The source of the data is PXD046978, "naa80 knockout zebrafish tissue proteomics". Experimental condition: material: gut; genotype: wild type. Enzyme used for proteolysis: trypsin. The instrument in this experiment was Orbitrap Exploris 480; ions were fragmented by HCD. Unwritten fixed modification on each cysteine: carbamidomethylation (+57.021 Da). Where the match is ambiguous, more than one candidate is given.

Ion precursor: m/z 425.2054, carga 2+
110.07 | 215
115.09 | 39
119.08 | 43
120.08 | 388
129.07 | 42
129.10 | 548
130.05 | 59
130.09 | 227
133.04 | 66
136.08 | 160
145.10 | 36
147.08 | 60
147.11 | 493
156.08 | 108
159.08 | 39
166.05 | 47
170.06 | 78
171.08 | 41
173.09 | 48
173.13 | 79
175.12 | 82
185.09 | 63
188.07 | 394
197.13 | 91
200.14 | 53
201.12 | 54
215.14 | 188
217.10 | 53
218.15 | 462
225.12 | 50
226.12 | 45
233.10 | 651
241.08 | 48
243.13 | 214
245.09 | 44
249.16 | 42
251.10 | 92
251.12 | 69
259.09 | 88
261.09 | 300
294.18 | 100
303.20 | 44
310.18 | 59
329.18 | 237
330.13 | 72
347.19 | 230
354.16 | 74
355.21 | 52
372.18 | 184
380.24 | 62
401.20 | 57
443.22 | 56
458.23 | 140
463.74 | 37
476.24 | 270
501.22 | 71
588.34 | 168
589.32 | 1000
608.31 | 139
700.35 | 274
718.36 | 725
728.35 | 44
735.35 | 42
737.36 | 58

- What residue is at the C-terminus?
  K (lysine).

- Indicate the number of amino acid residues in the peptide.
  7 residues.

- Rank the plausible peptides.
  MELEEAK [secure, 99%]

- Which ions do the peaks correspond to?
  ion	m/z
y5	589.32
y6	718.36
a2	233.10
y1-H2O	129.10
y1	147.11
y2	218.15
b2	261.09
y6-H2O	700.35
y4	476.24
y3-H2O	329.18
y3	347.19
y1-NH3	130.09
int. EL	243.13
int. EL-CO	215.14
int. ELE	372.18
y4-H2O	458.23
int. EE	259.09
int. ELE-H2O	354.16
int. EEA	330.13
int. ELEE	501.22
int. LEEA	443.22
y2-NH3	201.12
y2-H2O	200.14
int. EL-H2O	225.12
int. EE-H2O	241.08